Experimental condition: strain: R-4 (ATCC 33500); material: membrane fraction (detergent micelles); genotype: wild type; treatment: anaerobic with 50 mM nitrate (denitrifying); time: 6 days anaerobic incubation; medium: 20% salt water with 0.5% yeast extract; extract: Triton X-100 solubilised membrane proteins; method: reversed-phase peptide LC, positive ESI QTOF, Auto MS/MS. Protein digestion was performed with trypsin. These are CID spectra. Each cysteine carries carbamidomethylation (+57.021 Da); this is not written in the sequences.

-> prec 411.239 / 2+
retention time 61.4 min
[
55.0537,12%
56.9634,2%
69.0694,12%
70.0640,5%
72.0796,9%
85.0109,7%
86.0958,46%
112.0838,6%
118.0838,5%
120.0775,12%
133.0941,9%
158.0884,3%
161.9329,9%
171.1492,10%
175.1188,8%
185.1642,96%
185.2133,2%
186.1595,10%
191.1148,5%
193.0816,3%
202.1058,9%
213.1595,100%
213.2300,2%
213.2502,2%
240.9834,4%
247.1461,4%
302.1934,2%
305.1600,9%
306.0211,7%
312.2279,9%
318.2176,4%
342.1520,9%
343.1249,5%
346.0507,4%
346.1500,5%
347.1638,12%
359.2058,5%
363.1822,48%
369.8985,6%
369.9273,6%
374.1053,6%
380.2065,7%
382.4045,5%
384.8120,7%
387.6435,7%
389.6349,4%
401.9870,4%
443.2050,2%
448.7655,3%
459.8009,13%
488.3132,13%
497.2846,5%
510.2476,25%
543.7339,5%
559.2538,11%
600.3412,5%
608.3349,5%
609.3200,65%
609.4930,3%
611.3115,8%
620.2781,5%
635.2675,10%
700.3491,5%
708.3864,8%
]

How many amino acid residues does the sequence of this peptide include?
7 amino acid residues.

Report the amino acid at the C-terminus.
Arginine, R.

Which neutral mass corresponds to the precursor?
Computed: 820.463 Da. Method: (m/z − 1.00728) × 2.

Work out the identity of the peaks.
175.1188 -> y1, 363.1822 -> y3, 510.2476 -> y4, 609.3200 -> y5, 305.1600 -> y5^2, 708.3864 -> y6, 213.1595 -> b2, 312.2279 -> b3, 346.1500 -> y3-NH3, 185.1642 -> a2, 247.1461 -> internal VF, 72.0796 -> immonium V, 86.0958 -> immonium L/I

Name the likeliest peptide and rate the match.
LVVFGMR
Confidence: high, 99%
Runners-up: none close